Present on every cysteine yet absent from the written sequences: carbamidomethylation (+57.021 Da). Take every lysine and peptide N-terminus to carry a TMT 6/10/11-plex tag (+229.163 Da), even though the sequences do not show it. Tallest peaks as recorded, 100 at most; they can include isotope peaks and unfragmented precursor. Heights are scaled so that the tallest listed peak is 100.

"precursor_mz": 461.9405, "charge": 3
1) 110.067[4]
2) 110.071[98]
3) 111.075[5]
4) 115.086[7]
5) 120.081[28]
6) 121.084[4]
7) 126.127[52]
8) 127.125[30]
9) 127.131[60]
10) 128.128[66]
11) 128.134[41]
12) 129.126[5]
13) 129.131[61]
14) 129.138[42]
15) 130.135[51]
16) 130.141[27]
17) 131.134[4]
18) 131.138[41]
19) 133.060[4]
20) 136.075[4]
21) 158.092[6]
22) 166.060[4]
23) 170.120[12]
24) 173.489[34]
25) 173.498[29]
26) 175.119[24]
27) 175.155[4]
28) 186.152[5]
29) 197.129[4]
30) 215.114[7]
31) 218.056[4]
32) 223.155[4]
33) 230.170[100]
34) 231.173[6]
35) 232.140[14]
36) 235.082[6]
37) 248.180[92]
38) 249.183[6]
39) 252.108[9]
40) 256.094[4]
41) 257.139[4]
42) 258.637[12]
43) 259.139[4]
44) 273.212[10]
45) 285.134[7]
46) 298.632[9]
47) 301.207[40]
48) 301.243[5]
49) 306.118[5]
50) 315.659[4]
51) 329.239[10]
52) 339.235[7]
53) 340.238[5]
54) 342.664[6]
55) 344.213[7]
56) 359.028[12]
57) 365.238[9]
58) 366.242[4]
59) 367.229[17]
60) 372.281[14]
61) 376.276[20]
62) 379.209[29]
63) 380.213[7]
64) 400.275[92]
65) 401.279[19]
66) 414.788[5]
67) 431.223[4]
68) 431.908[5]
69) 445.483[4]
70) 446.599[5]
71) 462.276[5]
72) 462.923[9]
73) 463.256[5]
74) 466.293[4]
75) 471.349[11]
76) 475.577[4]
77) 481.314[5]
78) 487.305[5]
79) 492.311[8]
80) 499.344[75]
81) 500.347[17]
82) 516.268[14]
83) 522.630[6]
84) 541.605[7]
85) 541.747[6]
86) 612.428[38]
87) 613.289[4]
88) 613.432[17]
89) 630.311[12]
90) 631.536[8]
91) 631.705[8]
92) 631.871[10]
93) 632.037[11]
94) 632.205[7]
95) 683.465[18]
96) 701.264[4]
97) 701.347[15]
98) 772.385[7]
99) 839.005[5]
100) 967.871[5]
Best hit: AVVLAANHFGR 99%
Explained intensity: 72% | Bonds covered: 10 of 10 | Observed mass: 1382.800 Da | Residues whose order the peaks leave open: none
Peak assignments:
immonium H	110.07
immonium H 13C	111.08
immonium F	120.08
immonium F 13C	121.08
reporter	126.13
reporter	127.13
reporter	127.13
reporter	128.13
reporter	128.13
reporter	129.13
reporter	129.13
reporter	129.14
reporter	130.14
reporter	130.14
reporter	131.13
reporter	131.14
y1-NH3	158.09
y1	175.12
y2-NH3	215.11
whole tag	230.17
whole tag 13C	231.17
y2	232.14
internal NH	252.11
internal HF-CO	257.14
y4^2	258.64
y4^2 13C	259.14
a1	273.21
internal HF	285.13
b1	301.21
y5^2	315.66
y6-NH3^2	342.66
a2	372.28
y3	379.21
y3 13C	380.21
b2	400.28
b2 13C	401.28
a3	471.35
b3	499.34
b3 13C	500.35
y4	516.27
b4	612.43
y5-NH3	613.29
b4 13C	613.43
y5	630.31
b5	683.47
y6	701.35
y7	772.39

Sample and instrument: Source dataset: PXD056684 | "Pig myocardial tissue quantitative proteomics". Sampled organism(s): Sus scrofa domesticus. Recorded for this sample: strain: Large White; material: myocardial tissue. Enzymatic digestion was performed using trypsin. Tandem mass spectra were obtained on Orbitrap Fusion by means of HCD fragmentation.